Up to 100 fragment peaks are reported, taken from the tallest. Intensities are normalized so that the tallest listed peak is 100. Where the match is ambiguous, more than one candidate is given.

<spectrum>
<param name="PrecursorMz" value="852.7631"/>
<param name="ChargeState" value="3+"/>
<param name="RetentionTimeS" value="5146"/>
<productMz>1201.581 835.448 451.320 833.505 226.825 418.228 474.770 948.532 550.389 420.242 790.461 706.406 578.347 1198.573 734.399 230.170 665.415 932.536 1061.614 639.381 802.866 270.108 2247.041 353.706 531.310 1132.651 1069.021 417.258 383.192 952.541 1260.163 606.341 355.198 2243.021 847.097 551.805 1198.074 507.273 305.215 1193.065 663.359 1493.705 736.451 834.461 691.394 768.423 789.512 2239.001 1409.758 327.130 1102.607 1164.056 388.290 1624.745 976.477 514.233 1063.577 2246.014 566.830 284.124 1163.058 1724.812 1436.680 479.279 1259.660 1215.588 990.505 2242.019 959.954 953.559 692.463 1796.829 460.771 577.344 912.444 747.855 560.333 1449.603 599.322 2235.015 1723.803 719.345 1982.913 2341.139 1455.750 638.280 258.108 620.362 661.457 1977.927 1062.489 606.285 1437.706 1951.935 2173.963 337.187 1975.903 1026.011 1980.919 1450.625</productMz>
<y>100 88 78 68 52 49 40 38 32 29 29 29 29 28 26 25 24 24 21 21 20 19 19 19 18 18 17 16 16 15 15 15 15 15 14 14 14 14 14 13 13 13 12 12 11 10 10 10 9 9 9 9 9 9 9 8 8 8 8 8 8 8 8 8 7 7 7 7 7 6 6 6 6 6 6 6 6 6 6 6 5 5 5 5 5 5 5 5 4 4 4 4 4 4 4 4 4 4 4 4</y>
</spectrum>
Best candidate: (+304.21)-DSVGAVVMGPYADLAEGMK(+304.21), carrying a potassium ion in place of a proton (+37.956 Da) at an undetermined site - good, 90%
Peaks accounted for: 258.11 = internal AEG; 305.22 = whole tag; 420.24 = b1; 451.32 = y1; 479.28 = a2; 507.27 = b2; 578.35 = a3; 606.34 = b3; 639.38 = y3; 663.36 = b4; 706.41 = a5; 734.40 = b5; 768.42 = y4; 932.54 = b7; 952.54 = y6; 1063.58 = b8; 1069.02 = y18^2+; 1436.68 = y10; 1493.71 = y11; 1624.75 = y12; 1723.80 = y13; 1724.81 = y13 13C

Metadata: The protease here was trypsin. Which instrument? Orbitrap Fusion Lumos.